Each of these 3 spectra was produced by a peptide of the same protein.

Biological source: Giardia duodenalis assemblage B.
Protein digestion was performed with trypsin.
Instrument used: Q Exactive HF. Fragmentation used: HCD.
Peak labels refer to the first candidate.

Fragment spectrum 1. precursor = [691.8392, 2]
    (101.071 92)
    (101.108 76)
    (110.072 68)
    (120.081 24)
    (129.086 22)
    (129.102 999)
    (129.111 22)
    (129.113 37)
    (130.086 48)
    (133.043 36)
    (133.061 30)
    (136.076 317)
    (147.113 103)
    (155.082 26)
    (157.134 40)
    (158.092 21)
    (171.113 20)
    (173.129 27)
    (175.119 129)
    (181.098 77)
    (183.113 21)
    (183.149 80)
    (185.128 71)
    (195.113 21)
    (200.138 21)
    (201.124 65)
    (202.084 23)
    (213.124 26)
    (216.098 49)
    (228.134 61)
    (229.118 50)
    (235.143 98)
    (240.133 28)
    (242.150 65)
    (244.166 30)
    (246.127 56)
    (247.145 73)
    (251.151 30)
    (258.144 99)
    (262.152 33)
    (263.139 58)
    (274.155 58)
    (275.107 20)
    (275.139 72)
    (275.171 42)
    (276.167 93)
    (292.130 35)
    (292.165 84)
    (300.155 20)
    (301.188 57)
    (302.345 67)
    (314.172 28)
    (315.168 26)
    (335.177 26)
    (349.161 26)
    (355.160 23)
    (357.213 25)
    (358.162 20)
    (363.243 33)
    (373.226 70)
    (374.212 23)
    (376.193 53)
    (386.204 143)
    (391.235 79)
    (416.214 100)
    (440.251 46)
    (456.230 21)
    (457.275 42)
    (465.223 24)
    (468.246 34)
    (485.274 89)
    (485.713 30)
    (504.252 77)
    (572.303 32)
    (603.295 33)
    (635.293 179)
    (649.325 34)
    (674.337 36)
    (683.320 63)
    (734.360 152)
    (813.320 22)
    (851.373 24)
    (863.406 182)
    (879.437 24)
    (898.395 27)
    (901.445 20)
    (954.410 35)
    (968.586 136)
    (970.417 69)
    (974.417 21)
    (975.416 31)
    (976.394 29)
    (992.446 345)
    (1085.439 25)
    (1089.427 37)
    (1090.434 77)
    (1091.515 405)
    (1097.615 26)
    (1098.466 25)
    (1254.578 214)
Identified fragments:
175.119	y1 +R
262.152	y2 +S
376.193	y3 +N
504.252	y4 +Q
635.293	y5 +M
734.360	y6 +V
863.406	y7 +E
992.446	y8 +E
1091.515	y9 +V
1254.578	y10 +Y
292.165	b2 +KY
391.235	b3 +V
649.325	b5 +EE
879.437	b7 +VM
158.092	y1-NH3
975.416	y8-NH3
274.155	b2-H2O
275.139	b2-NH3
373.226	b3-H2O
374.212	b3-NH3
101.108	a1
363.243	a3
683.320	prec-NH3^2+
358.162	internal VEE
101.071	immonium Q
129.113	immonium R
136.076	immonium Y
Hits:
1. KYVEEVMQNSR, probability 99%

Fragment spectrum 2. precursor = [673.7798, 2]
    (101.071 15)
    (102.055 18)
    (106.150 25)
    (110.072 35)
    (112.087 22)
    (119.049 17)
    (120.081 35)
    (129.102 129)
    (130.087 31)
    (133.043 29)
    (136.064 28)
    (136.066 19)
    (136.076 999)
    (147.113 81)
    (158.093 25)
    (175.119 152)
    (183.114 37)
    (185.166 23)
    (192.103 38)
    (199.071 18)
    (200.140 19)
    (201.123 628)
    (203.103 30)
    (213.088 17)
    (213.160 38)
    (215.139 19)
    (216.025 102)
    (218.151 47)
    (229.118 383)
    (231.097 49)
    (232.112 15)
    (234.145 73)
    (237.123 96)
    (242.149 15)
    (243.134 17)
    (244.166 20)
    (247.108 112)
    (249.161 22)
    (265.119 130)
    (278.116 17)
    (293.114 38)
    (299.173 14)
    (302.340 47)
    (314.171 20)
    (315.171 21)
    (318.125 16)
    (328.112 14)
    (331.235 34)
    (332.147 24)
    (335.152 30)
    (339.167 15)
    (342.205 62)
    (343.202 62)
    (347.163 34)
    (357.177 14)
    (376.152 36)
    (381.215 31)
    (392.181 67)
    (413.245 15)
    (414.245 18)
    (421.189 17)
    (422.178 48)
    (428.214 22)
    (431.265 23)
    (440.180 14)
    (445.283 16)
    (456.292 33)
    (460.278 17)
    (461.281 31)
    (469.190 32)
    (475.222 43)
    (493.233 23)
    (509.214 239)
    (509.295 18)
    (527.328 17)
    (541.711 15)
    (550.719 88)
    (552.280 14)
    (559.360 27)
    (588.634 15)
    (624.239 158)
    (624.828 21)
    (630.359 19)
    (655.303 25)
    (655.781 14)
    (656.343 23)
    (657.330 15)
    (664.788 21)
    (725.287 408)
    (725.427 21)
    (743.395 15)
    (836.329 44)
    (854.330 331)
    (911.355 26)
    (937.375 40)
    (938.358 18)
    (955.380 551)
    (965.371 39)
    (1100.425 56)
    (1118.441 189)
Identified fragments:
175.119	y1 +R
335.152	y2 +C(+57.02)
422.178	y3 +S
509.214	y4 +S
624.239	y5 +D
725.287	y6 +T
854.330	y7 +E
955.380	y8 +T
1118.441	y9 +Y
229.118	b2 +DL
392.181	b3 +Y
493.233	b4 +T
158.093	y1-NH3
318.125	y2-NH3
937.375	y8-H2O
938.358	y8-NH3
469.190	y8-H2O^2+
1100.425	y9-H2O
550.719	y9-H2O^2+
475.222	b4-H2O
201.123	a2
203.103	internal TE-CO
213.088	internal TE-H2O
231.097	internal TE
237.123	internal YT-CO
247.108	internal YT-H2O
265.119	internal YT
332.147	internal TET
102.055	immonium E
112.087	immonium R-NH3
133.043	immonium C(cam)
136.076	immonium Y
Hits:
1. DLYTETDSSC(+57.02)R, probability 99%

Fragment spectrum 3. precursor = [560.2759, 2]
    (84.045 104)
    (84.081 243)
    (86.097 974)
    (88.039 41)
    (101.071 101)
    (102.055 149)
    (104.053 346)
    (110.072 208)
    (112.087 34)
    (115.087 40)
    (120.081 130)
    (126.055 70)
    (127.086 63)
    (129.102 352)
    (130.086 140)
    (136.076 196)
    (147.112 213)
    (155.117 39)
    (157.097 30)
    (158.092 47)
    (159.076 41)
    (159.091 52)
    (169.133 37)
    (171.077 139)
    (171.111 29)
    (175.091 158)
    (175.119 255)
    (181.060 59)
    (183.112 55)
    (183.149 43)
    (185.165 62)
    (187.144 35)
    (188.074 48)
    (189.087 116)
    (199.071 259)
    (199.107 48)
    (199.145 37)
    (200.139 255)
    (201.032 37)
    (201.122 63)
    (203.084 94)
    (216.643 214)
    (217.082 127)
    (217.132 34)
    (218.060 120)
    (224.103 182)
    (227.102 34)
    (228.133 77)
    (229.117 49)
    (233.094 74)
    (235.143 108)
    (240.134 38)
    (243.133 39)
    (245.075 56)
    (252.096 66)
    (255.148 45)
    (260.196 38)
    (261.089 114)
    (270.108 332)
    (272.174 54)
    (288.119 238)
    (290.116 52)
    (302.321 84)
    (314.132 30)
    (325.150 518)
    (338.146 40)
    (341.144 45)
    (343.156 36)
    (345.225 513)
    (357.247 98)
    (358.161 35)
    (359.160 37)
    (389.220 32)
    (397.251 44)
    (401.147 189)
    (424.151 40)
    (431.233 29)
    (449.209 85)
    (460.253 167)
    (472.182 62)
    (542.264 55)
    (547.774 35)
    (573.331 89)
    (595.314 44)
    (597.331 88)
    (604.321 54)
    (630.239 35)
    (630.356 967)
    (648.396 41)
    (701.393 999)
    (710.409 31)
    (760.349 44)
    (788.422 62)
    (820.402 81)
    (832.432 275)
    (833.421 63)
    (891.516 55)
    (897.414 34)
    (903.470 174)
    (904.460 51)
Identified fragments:
175.119	y1 +R
345.225	y3 +GL
460.253	y4 +D
573.331	y5 +L
630.356	y6 +G
701.393	y7 +A
832.432	y8 +M
903.470	y9 +A
217.082	b2 +ES
288.119	b3 +A
158.092	y1-NH3
199.071	b2-H2O
270.108	b3-H2O
401.147	b4-H2O
472.182	b5-H2O
102.055	a1
189.087	a2
159.076	internal SA
171.111	internal GL
175.091	internal AM-CO
201.122	internal LD-CO
203.084	internal AM
229.117	internal LD
290.116	internal SAM
84.045	immonium E-H2O
86.097	immonium L/I
88.039	immonium D
104.053	immonium M
112.087	immonium R-NH3
Hits:
1. ESAMAGLDGLR, probability 99%

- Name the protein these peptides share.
  Coiled-coil protein/Viral A-type inclusion protein repeat protein (QR46_4310, A0A132NNV1).